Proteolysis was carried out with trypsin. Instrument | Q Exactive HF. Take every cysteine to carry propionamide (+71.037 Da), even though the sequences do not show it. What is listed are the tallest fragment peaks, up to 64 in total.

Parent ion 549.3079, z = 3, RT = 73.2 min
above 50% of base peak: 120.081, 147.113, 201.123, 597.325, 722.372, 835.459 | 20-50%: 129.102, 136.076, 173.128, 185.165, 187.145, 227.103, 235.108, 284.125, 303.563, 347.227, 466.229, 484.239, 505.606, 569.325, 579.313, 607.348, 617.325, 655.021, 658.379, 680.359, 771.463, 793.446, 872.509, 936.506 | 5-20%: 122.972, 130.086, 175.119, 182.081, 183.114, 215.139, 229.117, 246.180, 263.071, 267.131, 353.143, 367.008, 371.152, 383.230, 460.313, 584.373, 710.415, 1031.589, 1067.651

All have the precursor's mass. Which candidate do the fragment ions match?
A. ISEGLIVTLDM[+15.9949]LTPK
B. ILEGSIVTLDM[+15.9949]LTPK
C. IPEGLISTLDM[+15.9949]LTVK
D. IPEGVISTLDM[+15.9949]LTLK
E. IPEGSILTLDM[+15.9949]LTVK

E, IPEGSILTLDM[+15.9949]LTVK.

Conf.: 0.99
Marked peaks:
129.102  y1-H2O
130.086  y1-NH3
147.113  y1
173.128  internal-SI-CO
183.114  internal-SI-H2O
187.145  internal-LT-CO
201.123  internal-SI
215.139  internal-LT
227.103  internal-PE
229.117  internal-LD
246.180  y2
263.071  internal-DM[+15.9949]
284.125  internal-PEG
347.227  y3
460.313  y4
466.229  b5-H2O
484.239  b5
569.325  a6
579.313  b6-H2O
597.325  b6
607.348  y5
658.379  y6-CH4SO
710.415  b7
722.372  y6
771.463  y7-CH4SO
793.446  b8-H2O
835.459  y7
872.509  y8-CH4SO
936.506  y8
1031.589  y9-H2O